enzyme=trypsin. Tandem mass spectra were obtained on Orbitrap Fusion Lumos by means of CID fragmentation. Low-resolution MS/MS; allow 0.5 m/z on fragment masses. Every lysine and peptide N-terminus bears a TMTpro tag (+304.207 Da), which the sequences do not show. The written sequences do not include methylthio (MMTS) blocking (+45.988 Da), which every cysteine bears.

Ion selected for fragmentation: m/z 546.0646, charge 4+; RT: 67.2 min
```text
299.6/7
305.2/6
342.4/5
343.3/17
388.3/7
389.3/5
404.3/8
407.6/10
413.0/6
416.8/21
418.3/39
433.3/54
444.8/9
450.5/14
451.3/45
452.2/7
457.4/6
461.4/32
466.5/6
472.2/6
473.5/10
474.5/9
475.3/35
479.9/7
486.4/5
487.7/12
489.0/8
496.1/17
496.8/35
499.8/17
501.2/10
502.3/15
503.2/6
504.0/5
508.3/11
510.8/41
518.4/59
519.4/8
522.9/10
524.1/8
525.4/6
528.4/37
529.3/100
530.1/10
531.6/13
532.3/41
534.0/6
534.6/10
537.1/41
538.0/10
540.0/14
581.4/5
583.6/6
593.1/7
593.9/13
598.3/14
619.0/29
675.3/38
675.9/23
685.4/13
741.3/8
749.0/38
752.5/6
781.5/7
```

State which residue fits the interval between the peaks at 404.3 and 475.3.
The gap is 71.0, which matches alanine (A), residue mass 71.0.

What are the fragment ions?
y1 +K at 451.3, y2 +M(ox) at 598.3, y3 +S at 685.4, y3(2+) at 343.3, y4(2+) +F at 416.8, y5(2+) +L at 473.5, b1 +V at 404.3, b2 +A at 475.3, b10(2+) at 619.0, b11(2+) +L at 675.3, b12(2+) +F at 749.0, y1-H2O at 433.3, b3-H2O at 528.4, a3 at 518.4, y1 isotope at 452.2

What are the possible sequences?
1. VAAHASLNPALFSM(ox)K [0.99]

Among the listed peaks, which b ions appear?
b1, b2, b10, b11 and b12.

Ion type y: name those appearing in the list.
y1, y2, y3, y4 and y5.